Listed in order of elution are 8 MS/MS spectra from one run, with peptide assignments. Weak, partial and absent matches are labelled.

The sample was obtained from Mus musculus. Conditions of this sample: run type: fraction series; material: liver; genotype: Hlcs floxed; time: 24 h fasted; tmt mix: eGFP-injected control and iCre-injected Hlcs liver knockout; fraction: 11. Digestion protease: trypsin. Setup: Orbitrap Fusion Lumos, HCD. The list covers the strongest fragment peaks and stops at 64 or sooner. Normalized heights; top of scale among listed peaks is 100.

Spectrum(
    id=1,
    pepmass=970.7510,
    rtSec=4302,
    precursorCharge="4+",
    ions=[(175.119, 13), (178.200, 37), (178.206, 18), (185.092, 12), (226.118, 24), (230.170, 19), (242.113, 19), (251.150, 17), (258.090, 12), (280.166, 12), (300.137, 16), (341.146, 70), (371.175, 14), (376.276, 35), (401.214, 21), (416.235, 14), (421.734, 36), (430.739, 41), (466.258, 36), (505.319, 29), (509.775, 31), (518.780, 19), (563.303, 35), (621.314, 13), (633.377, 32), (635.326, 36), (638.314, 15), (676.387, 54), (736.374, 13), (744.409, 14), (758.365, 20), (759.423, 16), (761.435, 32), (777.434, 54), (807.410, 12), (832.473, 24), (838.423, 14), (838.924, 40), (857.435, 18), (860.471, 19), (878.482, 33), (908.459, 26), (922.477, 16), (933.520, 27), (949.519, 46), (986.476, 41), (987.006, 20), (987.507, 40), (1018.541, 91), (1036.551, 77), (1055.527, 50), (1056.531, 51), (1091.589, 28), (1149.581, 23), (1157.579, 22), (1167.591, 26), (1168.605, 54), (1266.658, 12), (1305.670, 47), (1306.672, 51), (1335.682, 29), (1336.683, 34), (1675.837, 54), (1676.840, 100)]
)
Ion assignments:
175.119 → y1 +R
401.214 → y3 +PE
635.326 → y5 +PH
736.374 → y6 +T
807.410 → y7 +A
908.459 → y8 +T
1055.527 → y9 +F
1168.605 → y10 +L
1305.670 → y11 +H
1675.837 → y14 +PC[+57.0215]I
838.423 → y14++
987.006 → y17++ +PSL
1306.672 → y23++
416.235 → b2 +[+229.1629]-GE
563.303 → b3 +F
676.387 → b4 +L
777.434 → b5 +T
878.482 → b6 +T
949.519 → b7 +A
1036.551 → b8 +S
1167.591 → b9 +M
1266.658 → b10 +V
759.423 → b5-H2O
860.471 → b6-H2O
1018.541 → b8-H2O
1149.581 → b9-H2O
1335.682 → b11-H2O
185.092 → int. PS
226.118 → int. PQ
251.150 → int. IH
258.090 → int. PC[+57.0215]
341.146 → int. PQD
371.175 → int. LPC[+57.0215]
621.314 → int. PC[+57.0215]IHL
638.314 → int. PQDPSL
230.170 → tag ion
838.924 → y14++ iso1
987.507 → y17++ iso1
1056.531 → y9 iso1
1336.683 → b11-H2O iso1
1676.840 → y14 iso1
Matches:
1. [+229.1629]-GEFLTTASMVSVLPQDPSLPC[+57.0215]IHLFTATPHPER via the M+2 peak (confidence 95%)

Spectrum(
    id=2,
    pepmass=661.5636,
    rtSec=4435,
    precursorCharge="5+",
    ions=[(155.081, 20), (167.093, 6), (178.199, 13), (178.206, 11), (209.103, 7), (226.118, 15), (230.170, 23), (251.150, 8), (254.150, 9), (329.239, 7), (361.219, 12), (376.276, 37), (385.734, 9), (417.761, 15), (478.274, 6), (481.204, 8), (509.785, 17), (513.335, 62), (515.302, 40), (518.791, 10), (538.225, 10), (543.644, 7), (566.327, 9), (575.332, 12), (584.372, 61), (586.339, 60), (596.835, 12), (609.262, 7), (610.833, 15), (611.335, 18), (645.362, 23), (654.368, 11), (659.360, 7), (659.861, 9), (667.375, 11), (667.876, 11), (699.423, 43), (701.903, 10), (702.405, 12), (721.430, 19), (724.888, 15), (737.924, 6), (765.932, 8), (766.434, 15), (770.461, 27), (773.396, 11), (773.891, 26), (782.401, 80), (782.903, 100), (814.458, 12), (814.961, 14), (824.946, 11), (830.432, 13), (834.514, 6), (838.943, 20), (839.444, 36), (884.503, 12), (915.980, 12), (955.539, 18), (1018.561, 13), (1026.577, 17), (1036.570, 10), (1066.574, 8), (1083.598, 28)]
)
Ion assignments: none made
Matches: no peptide assigned

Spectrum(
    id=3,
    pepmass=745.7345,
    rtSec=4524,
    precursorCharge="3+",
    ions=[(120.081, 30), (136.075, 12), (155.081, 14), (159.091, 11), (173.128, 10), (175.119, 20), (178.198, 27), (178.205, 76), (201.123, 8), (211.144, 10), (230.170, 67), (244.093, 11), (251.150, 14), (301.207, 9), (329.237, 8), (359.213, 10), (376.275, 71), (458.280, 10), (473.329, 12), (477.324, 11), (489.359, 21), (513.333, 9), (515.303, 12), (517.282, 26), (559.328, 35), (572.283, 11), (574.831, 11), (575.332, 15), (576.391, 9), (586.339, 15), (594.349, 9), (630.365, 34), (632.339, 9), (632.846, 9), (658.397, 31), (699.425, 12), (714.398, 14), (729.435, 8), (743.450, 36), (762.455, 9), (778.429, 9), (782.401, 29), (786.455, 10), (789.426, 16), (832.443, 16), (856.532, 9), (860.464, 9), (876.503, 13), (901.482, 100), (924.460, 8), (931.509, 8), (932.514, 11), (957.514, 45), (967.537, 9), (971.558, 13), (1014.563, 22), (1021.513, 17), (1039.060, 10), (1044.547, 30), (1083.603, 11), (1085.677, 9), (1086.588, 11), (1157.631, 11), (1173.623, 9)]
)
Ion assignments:
175.119 → y1 +R
924.460 → y7
1021.513 → y8 +P
359.213 → b1 +[+229.1629]-E
458.280 → b2 +V
559.328 → b3 +T
658.397 → b4 +V
786.455 → b5 +Q
901.482 → b6 +D
1014.563 → b7 +L
789.426 → y6-CH4SO
860.464 → y7-CH4SO
957.514 → y8-CH4SO
1044.547 → y9-CH4SO
1157.631 → y10-CH4SO
159.091 → imm(W)
230.170 → tag ion
Matches:
1. [+229.1629]-EVTVQDLLSPASIW[+31.9898]LM[+15.9949]R (confidence 80%)
2. anything else (confidence 20%)

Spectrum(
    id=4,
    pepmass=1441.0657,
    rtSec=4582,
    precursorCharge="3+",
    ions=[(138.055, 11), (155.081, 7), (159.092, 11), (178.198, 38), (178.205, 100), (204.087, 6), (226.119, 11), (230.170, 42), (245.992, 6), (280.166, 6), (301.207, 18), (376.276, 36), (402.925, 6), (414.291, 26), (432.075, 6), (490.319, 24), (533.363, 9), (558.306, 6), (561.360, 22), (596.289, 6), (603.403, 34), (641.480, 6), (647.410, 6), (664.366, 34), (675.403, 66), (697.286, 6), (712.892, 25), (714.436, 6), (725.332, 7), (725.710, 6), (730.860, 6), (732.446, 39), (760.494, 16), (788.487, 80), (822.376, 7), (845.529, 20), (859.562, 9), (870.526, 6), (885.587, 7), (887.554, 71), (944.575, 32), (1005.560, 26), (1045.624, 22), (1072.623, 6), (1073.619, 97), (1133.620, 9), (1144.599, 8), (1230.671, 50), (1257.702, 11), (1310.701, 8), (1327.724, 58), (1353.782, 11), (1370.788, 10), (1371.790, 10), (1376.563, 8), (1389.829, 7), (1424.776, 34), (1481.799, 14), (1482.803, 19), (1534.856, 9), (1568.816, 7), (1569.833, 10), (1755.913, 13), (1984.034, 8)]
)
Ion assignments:
376.276 → y1 +K[+229.1629]
490.319 → y2 +N
603.403 → y3 +L
732.446 → y4 +E
845.529 → y5 +I
1005.560 → y6 +C[+57.0215]
1133.620 → y7 +Q
1230.671 → y8 +P
1327.724 → y9 +P
664.366 → y9++
1424.776 → y10 +P
712.892 → y10++
1481.799 → y11 +G
301.207 → b1 +[+229.1629]-A
414.291 → b2 +L
561.360 → b3 +F
675.403 → b4 +N
788.487 → b5 +L
887.554 → b6 +V
944.575 → b7 +G
1073.619 → b8 +E
1257.702 → b10 +PS
1370.788 → b11 +L
714.436 → y4-H2O
558.306 → y7-H2O++
1310.701 → y9-NH3
870.526 → b6-NH3
533.363 → a3
647.410 → a4
760.494 → a5
859.562 → a6
1045.624 → a8
155.081 → int. GP
226.119 → int. PQ
596.289 → int. PPQC[+57.0215]I
725.332 → int. PPQC[+57.0215]IE
159.092 → imm(W)
230.170 → tag ion
1371.790 → b11 iso1
1482.803 → y11 iso1
Matches:
1. [+229.1629]-ALFNLVGEPSLYC[+57.0215]TSNDGEIGVWSGPPPQC[+57.0215]IELNK[+229.1629] via the M+1 peak (confidence 98%)

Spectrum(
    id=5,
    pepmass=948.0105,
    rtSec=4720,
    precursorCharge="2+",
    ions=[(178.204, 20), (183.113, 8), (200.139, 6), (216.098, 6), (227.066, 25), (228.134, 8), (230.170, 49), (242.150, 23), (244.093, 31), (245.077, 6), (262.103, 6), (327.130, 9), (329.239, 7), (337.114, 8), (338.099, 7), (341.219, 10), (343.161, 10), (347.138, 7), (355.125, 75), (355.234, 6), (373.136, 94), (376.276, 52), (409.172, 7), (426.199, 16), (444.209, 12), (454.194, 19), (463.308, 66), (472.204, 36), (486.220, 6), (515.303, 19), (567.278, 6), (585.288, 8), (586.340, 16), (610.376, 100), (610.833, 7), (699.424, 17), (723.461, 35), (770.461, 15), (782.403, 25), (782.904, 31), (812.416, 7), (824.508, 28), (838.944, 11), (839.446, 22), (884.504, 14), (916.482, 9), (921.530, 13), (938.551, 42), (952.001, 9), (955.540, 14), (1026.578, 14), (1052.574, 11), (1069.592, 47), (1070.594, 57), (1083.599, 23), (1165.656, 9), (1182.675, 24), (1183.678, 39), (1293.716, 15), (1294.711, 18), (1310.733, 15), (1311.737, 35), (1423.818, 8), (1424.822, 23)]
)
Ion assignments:
376.276 → y1 +K[+229.1629]
463.308 → y2 +S
610.376 → y3 +F
723.461 → y4 +I
824.508 → y5 +T
938.551 → y6 +N
1069.592 → y7 +M
1182.675 → y8 +L
1310.733 → y9 +Q
1423.818 → y10 +I
245.077 → b2 +ED
373.136 → b3 +Q
472.204 → b4 +V
585.288 → b5 +I
921.530 → y6-NH3
1052.574 → y7-NH3
1165.656 → y8-NH3
1293.716 → y9-NH3
227.066 → b2-H2O
355.125 → b3-H2O
454.194 → b4-H2O
567.278 → b5-H2O
444.209 → a4
200.139 → int. QV-CO
216.098 → int. NT
228.134 → int. QV
242.150 → int. IQ
244.093 → int. DQ
341.219 → int. QVI
343.161 → int. DQV
347.138 → int. MNT
355.234 → int. IQL
230.170 → tag ion
1070.594 → y7 iso1
1294.711 → y9-NH3 iso1
Matches:
1. EDQVIQLMNTIFSK[+229.1629] (confidence 99%)

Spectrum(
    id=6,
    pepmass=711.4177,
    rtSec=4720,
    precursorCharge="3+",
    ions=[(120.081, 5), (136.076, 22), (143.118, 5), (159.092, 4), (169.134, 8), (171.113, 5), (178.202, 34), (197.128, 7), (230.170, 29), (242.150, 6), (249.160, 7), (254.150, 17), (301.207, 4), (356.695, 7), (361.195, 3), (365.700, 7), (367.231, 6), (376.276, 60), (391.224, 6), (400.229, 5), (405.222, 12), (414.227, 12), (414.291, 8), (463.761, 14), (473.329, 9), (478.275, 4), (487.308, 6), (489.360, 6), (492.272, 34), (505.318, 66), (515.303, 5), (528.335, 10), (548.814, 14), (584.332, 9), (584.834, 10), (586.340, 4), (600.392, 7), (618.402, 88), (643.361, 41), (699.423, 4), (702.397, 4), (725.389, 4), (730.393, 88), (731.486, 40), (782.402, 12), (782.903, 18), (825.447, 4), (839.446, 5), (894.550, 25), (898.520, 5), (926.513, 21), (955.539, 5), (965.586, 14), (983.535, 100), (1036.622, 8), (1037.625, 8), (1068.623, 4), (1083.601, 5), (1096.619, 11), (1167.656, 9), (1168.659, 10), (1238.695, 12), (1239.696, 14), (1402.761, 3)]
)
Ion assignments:
376.276 → y1 +K[+229.1629]
505.318 → y2 +E
618.402 → y3 +L
731.486 → y4 +I
894.550 → y5 +Y
965.586 → y6 +A
1036.622 → y7 +A
301.207 → b1 +[+229.1629]-A
414.291 → b2 +L
528.335 → b3 +N
643.361 → b4 +D
730.393 → b5 +S
926.513 → b7 +PV
983.535 → b8 +G
1096.619 → b9 +L
1167.656 → b10 +A
1238.695 → b11 +A
487.308 → y2-H2O
600.392 → y3-H2O
702.397 → a5
898.520 → a7
955.539 → a8
1068.623 → a9
143.118 → int. GL-CO
169.134 → int. PV-CO
171.113 → int. GL
197.128 → int. PV
242.150 → int. GLA
254.150 → int. PVG
367.231 → int. PVGL
136.076 → imm(Y)
230.170 → tag ion
1037.625 → y7 iso1
1168.659 → b10 iso1
1239.696 → b11 iso1
Matches:
1. [+229.1629]-ALNDSPVGLAAYILEK[+229.1629] (confidence 99%)

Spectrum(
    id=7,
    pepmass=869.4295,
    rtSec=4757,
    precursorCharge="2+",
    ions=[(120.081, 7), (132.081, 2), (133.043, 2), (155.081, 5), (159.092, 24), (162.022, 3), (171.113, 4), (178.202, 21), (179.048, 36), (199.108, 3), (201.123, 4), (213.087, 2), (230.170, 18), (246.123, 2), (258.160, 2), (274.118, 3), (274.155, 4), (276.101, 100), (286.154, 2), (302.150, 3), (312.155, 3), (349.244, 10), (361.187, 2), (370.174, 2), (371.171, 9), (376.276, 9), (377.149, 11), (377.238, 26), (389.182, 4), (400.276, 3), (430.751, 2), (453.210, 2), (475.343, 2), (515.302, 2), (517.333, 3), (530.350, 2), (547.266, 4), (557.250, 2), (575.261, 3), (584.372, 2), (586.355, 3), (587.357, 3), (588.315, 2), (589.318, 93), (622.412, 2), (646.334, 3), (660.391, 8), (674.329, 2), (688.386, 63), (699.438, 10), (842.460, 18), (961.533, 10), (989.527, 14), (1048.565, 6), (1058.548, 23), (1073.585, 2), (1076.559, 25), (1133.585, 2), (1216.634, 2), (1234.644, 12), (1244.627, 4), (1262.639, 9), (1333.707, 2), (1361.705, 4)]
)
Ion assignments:
179.048 → y1 +C[+57.0215]
276.101 → y2 +P
377.149 → y3 +T
377.238 → b1 +[+229.1629]-F
589.318 → b3 +PD
688.386 → b4 +V
842.460 → b6 +PG
989.527 → b7 +F
1076.559 → b8 +S
1262.639 → b9 +W
1361.705 → b10 +V
1058.548 → b8-H2O
1244.627 → b9-H2O
349.244 → a1
660.391 → a4
961.533 → a7
1048.565 → a8
1234.644 → a9
1333.707 → a10
155.081 → int. PG
171.113 → int. TP-CO
199.108 → int. TP
201.123 → int. VT
213.087 → int. PD
246.123 → int. SW-CO
258.160 → int. WV-CO
274.118 → int. SW
286.154 → int. WV
302.150 → int. PGF
312.155 → int. PDV
389.182 → int. PGFS
575.261 → int. PGFSW
674.329 → int. PGFSWV
120.081 → imm(F)
133.043 → imm(C(cam))
159.092 → imm(W)
230.170 → tag ion
Matches:
1. [+229.1629]-FPDVPGFSWVTPC[+57.0215] (confidence 99%)

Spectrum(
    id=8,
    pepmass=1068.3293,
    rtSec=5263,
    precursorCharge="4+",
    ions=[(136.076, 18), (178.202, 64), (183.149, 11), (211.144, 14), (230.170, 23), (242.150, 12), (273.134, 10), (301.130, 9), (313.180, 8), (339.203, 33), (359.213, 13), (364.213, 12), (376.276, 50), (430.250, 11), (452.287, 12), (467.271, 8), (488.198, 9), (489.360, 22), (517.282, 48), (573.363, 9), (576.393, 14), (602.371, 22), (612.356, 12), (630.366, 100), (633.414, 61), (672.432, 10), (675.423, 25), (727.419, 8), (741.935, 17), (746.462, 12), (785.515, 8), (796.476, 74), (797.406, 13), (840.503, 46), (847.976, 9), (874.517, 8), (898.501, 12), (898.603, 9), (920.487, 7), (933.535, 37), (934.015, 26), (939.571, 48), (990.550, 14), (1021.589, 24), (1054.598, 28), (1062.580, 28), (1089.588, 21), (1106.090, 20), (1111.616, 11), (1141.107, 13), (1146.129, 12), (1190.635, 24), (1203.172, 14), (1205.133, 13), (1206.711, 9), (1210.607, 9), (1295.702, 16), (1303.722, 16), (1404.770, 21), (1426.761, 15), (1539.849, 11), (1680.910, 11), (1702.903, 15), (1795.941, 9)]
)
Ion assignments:
376.276 → y1 +K[+229.1629]
489.360 → y2 +L
576.393 → y3 +S
633.414 → y4 +G
796.476 → y5 +Y
933.535 → y6 +H
467.271 → y6++
1062.580 → y7 +E
1190.635 → y8 +Q
1303.722 → y9 +L
1404.770 → y10 +T
1680.910 → y12 +YL
1795.941 → y13 +D
359.213 → b1 +[+229.1629]-E
430.250 → b2 +A
517.282 → b3 +S
630.366 → b4 +I
727.419 → b5 +P
840.503 → b6 +I
939.571 → b7 +V
1054.598 → b8 +N[+0.9840]
1111.616 → b9 +G
1426.761 → b12 +LSD
1539.849 → b13 +L
1702.903 → b14 +Y
920.487 → b15++ +H
1089.588 → b18++ +PIQ
1146.129 → b19++ +I
1295.702 → b22++ +LAD
612.356 → b4-H2O
602.371 → a4
183.149 → int. IP-CO
211.144 → int. IP
242.150 → int. IQ
273.134 → int. YH-CO
301.130 → int. YH
339.203 → int. PIQ
452.287 → int. PIQI
136.076 → imm(Y)
230.170 → tag ion
Matches:
1. [+229.1629]-EASIPIVN[+0.9840]GLSDLYHPIQILADYLTLQEHYGSLK[+229.1629] (confidence 99%)